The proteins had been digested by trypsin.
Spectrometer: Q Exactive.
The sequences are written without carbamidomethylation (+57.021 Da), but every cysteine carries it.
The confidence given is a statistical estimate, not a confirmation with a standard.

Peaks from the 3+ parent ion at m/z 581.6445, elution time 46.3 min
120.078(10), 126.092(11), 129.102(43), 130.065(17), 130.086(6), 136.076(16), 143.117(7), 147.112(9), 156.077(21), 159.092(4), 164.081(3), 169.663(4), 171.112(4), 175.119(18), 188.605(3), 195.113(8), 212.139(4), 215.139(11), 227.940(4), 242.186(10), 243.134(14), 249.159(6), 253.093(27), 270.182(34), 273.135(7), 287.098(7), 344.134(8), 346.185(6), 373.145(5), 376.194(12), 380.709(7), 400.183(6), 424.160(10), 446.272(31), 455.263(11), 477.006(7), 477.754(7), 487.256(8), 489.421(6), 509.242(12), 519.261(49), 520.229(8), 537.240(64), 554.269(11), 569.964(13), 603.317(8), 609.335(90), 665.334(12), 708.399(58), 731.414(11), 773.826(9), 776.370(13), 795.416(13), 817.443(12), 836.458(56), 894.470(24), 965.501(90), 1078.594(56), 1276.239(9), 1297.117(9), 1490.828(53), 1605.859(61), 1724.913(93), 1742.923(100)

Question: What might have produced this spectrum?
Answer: HN[+0.9840]GNLKLEQVYSIAR
Estimated confidence: 0.95
Next best: nothing close

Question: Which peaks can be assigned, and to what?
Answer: 1742.923 prec | 609.335 y5 | 965.501 y8 | 537.240 b5 | 1605.859 y14 | 708.399 y6 | 836.458 y7 | 1078.594 y9 | 1490.828 y13 | 446.272 y4 | 253.093 b2 | 175.119 y1 | 136.076 Y immonium | 243.134 int(LE) | 665.334 b6 | 215.139 int(LE-CO) | 424.160 b4 | 242.186 int(LK) | 380.709 b7-H2O++ | 287.098 int(N[+0.9840]GN) | 400.183 int(N[+0.9840]GNL)

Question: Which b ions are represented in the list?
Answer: b2, b4, b5 and b6.